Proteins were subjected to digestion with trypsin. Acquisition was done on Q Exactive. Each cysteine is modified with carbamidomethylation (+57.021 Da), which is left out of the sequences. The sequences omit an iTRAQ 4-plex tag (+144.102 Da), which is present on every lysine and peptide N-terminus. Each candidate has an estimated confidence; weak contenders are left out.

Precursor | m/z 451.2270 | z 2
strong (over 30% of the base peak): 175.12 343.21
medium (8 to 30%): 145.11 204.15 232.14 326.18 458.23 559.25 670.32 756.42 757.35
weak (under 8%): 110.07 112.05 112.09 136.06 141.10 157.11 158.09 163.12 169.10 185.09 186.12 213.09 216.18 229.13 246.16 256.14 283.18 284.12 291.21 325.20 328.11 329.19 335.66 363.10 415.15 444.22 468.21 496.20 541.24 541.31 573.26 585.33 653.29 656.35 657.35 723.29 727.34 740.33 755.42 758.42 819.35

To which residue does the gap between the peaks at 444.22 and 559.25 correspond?
The gap equals 115.03 and corresponds to aspartate (D), which has a residue mass of 115.03.

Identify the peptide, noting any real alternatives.
* SPDDPAR 0.99

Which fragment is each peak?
[(175.12, "y1"), (246.16, "y2"), (343.21, "y3"), (458.23, "y4"), (573.26, "y5"), (670.32, "y6"), (335.66, "y6^2"), (232.14, "b1"), (329.19, "b2"), (444.22, "b3"), (559.25, "b4"), (727.34, "b6"), (157.11, "y1-H2O"), (158.09, "y1-NH3"), (229.13, "y2-NH3"), (325.20, "y3-H2O"), (326.18, "y3-NH3"), (653.29, "y6-NH3"), (541.24, "b4-H2O"), (204.15, "a1"), (141.10, "PA-CO internal"), (169.10, "PA internal"), (185.09, "PD-CO internal"), (213.09, "PD internal"), (284.12, "DPA internal"), (328.11, "PDD internal"), (496.20, "PDDPA internal"), (112.09, "imm(R-NH3)"), (145.11, "tag ion")]

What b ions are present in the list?
b1, b2, b3, b4 and b6.

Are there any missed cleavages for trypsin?
It has none.

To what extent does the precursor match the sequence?
m/z (calc) = 451.2284; error = -3.2 ppm.

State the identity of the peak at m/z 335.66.
That's y6^2 at m/z 335.66, in other words the last 6 residues (PDDPAR), charge 2+.